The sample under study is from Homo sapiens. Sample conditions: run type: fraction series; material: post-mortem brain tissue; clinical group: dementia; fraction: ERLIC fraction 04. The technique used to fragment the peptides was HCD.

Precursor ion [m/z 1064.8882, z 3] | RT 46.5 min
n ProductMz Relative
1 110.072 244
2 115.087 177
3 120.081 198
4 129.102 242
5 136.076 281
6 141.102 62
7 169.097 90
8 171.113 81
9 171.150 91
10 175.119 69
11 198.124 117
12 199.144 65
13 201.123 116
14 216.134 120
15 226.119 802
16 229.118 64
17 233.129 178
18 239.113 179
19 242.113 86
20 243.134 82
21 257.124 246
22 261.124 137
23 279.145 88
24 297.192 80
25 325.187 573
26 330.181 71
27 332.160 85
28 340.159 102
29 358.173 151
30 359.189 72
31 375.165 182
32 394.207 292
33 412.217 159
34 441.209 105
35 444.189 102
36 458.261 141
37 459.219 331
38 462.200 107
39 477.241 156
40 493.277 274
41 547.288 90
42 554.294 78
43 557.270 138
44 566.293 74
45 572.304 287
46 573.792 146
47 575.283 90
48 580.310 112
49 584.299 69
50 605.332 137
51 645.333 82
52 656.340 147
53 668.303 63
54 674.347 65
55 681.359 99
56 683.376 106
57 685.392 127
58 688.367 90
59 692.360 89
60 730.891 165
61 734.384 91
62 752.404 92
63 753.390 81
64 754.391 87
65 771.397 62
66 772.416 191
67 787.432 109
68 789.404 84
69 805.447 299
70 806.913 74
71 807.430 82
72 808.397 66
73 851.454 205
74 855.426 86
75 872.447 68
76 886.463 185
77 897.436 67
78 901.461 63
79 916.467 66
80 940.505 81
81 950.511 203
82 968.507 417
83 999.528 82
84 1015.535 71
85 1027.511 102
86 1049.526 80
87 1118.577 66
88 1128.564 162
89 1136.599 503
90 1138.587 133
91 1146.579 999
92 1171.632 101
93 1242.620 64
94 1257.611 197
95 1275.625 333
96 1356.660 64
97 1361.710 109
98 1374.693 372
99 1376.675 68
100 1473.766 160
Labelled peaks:
- 257.124: y2 +HT
- 358.173: y3 +T
- 459.219: y4 +T
- 572.304: y5 +L
- 685.392: y6 +I
- 772.416: y7 +S
- 886.463: y8 +N
- 1049.526: y9 +Y
- 1146.579: y10 +P
- 573.792: y10(2+)
- 1275.625: y11 +E
- 1374.693: y12 +V
- 1473.766: y13 +V
- 916.467: y17(2+)
- 216.134: b2 +SK
- 458.261: b4 +LE
- 605.332: b5 +F
- 692.360: b6 +S
- 805.447: b7 +I
- 968.507: b8 +Y
- 1136.599: b10 +PA
- 1361.710: b12 +PQ
- 681.359: b12(2+)
- 730.891: b13(2+) +V
- 239.113: y2-H2O
- 340.159: y3-H2O
- 441.209: y4-H2O
- 554.294: y5-H2O
- 1128.564: y10-H2O
- 1257.611: y11-H2O
- 198.124: b2-H2O
- 674.347: b6-H2O
- 787.432: b7-H2O
- 1118.577: b10-H2O
- 851.454: b16-H2O(2+)
- 1015.535: b19-NH3(2+)
- 141.102: internal-PA-CO
- 169.097: internal-PA
- 171.113: internal-AV
- 171.150: internal-VV-CO
- 199.144: internal-VV
- 201.123: internal-SI
- 226.119: internal-PQ
- 229.118: internal-VE
- 233.129: internal-YP-CO
- 243.134: internal-LE
- 261.124: internal-YP
- 325.187: internal-PQV
- 332.160: internal-YPA
- 359.189: internal-VSTA
- 375.165: internal-PYN
- 394.207: internal-PAPQ
- 412.217: internal-PQVS
- 462.200: internal-PYNS
- 493.277: internal-PAPQV
- 575.283: internal-PYNSI
- 580.310: internal-PAPQVS
- 584.299: internal-PQVSTA
- 688.367: internal-PYNSIL
- 110.072: imm(H)
- 120.081: imm(F)
- 136.076: imm(Y)
Peptide call: SKLEFSIYPAPQVSTAVVEPYNSILTTHT (99%)
Modifications: none; Elemental formula: C146H226N34O46; Theoretical neutral mass: 3191.6390 Da; Precursor mass error: +1.2 ppm; Intensity explained: 76%; Neutral mass: 3191.643 Da; Order not shown by the fragments: S1-K2, L3-E4, P9-A10, P11-Q12, S14-A16, H28-T29